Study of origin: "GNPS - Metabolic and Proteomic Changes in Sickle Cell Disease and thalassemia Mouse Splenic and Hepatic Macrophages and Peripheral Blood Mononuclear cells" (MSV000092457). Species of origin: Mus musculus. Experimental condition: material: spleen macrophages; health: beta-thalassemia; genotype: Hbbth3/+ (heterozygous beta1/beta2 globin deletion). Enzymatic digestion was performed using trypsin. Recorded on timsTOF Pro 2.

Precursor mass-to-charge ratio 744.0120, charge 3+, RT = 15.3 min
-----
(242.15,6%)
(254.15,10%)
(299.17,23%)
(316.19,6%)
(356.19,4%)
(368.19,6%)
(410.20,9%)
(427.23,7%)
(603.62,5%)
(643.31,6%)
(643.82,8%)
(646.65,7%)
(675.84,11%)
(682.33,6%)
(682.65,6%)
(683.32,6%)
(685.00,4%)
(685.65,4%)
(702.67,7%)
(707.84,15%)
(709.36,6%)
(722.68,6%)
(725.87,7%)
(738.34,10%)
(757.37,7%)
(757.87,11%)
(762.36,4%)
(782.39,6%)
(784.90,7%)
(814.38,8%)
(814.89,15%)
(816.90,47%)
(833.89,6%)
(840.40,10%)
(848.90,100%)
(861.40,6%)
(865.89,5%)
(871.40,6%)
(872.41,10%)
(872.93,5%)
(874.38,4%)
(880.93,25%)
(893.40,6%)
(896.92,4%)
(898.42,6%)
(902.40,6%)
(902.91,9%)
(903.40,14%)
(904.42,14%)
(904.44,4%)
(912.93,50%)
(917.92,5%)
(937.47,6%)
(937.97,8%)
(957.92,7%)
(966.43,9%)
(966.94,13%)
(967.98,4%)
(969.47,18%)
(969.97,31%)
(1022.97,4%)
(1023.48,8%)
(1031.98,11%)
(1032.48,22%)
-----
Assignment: ANLQC(+57.02)NVEM(+31.99)QAINM(+15.99)HRPR 0.30; anything else 0.70
Assignments: 902.40 y14++, 966.43 y15++, 1022.97 y16++, 299.17 b3+, 427.23 b4+, 893.40 y14-H2O++, 957.92 y15-NH3++, 410.20 b4-NH3+, 722.68 p-CH4SO+++, 738.34 p-NH3+++, 902.91 y14++ 13C, 903.40 y14++ 13C2, 966.94 y15++ 13C